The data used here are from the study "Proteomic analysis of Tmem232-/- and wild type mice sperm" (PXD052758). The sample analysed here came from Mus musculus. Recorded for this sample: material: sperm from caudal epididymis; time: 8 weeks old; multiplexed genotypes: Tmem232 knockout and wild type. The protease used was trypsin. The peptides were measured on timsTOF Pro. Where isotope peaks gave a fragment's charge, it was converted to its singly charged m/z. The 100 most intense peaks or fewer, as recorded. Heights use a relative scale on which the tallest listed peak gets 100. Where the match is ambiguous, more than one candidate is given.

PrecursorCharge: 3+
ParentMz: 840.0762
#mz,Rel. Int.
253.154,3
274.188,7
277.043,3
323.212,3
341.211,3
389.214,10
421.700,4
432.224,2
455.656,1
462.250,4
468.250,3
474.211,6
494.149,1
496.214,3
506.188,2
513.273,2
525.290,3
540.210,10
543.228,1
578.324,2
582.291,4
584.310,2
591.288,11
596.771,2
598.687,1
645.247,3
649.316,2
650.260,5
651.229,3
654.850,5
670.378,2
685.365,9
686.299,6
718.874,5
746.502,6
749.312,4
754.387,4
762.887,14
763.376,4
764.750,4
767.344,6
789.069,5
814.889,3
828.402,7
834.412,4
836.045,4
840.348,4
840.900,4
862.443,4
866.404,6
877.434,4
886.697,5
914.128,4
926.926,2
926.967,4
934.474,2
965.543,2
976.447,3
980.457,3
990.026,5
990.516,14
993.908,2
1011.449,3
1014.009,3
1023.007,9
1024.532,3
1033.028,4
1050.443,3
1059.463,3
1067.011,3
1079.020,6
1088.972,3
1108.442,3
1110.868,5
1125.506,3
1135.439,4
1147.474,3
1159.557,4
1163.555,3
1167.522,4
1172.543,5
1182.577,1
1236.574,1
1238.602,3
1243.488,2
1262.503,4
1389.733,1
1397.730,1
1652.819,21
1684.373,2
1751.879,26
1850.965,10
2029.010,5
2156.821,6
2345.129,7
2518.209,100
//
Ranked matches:
- SEKEPDRPLETLEQVVQC[Trioxidation]DVR [highly likely]
Modified residues: trioxidation on C18
Source protein: Mucin-2 (Muc5b, E9Q5I3)
Position in protein: 3821-3841
Organism: Mus musculus
Precursor neutral mass: 2517.207 Da
Order not fixed by the main ion series: S1-E4, P5-D6, P8-E10, L12-E13
Assignments: 2518.209 prec | 1751.879 b15 | 1652.819 b14 | 762.887 b13(2+) | 591.288 b10(2+) | 389.214 y3 | 540.210 y4 | 1850.965 b16 | 1023.007 y17(2+) | 274.188 y2 | 866.404 y7 | 474.211 b4 | 1079.020 y18-NH3(2+) | 686.299 b6 | 767.344 y6 | 1172.543 b20(2+) | 990.026 b17(2+) | 650.260 y5-H2O | 421.700 b7(2+) | 834.412 prec-NH3(3+) | 749.312 y6-H2O | 582.291 b10-H2O(2+) | 976.447 y8-H2O | 651.229 y5-NH3 | 1163.555 b10-H2O | 1014.009 y17-H2O(2+) | 1236.574 y10